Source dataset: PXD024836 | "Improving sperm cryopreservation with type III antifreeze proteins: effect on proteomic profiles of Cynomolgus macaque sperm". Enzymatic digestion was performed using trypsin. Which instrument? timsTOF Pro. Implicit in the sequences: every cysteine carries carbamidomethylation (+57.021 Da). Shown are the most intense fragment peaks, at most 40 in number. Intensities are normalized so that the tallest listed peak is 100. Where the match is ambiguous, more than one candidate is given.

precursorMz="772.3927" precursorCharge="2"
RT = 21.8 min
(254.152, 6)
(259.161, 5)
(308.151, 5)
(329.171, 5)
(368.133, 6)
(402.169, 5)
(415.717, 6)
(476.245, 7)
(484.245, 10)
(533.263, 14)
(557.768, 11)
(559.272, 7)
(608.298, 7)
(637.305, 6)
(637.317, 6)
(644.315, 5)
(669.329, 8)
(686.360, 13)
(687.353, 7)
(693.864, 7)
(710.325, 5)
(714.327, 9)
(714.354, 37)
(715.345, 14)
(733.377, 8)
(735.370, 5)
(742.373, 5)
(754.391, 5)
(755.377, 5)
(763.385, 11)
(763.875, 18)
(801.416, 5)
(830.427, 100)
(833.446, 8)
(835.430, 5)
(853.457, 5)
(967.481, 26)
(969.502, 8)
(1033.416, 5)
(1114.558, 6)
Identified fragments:
- 533.263: y4
- 733.377: y6
- 830.427: y7
- 415.717: y7^2+
- 967.481: y8
- 484.245: y8^2+
- 1114.558: y9
- 557.768: y9^2+
- 608.298: y10^2+
- 714.354: b7
- 735.370: y13-NH3^2+
- 254.152: b3-H2O
- 559.272: b6-H2O
- 763.385: prec-H2O^2+
- 763.875: prec-NH3^2+
Proposed sequence: GTLGTFHPSIQTER
Reliability: 90%
Next best: -
Elemental formula: C67H106N20O22
Explained intensity: 63%
Bonds covered: 6 of 13
Neutral mass: 1542.771 Da
Residues the ladder does not order: G1-G4, S9-I10, Q11-R14